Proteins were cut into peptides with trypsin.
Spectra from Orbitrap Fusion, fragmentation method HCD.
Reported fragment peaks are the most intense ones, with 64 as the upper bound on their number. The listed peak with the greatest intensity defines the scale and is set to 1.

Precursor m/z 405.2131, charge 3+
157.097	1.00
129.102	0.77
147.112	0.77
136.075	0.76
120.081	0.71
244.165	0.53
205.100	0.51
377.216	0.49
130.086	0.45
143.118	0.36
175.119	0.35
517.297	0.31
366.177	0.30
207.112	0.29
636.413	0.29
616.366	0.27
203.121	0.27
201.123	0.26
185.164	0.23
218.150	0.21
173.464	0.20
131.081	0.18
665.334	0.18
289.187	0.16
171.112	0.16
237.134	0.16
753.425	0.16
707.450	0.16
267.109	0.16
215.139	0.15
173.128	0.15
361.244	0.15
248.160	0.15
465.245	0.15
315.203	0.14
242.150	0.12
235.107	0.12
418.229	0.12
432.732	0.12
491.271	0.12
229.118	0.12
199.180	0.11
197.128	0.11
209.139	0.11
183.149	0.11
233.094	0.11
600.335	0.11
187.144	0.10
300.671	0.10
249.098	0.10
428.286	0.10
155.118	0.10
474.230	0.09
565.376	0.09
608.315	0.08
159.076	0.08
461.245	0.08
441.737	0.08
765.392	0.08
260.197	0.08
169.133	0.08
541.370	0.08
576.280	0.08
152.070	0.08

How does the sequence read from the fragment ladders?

From precursor m/z 405.2131 and charge 3+, the neutral mass comes to 1212.617 Da.

Beginning at water plus a proton (19.018), read the y ions from the C-terminus:
y1 147.112: +128.094 = K
y2 218.150: +71.038 = A
y3 289.187: +71.037 = A
y4 418.229: +129.042 = E
y5 517.297: +99.068 = V
y6 616.366: +99.069 = V
y7 753.425: +137.059 = H
Gap from the last y ion to MH+: 460.20 = an unresolved gap

Together the steps give {460.20}HVVEAAK, with each open stretch written as its mass.

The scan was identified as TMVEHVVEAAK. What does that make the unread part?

- TMVE: calculated 460.199, observed 460.20
Peptide mass: 1212.617 Da (calculated).

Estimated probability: 99%
Marked peaks: 129.102 = y1-H2O, 130.086 = y1-NH3, 147.112 = y1, 201.123 = y2-NH3, 205.100 = a2, 218.150 = y2, 233.094 = b2, 289.187 = y3, 366.177 = internal VEH, 377.216 = y7 2+, 418.229 = y4, 432.732 = y8-H2O 2+, 441.737 = y8 2+, 465.245 = internal VEHV, 491.271 = y9 2+, 517.297 = y5, 616.366 = y6, 753.425 = y7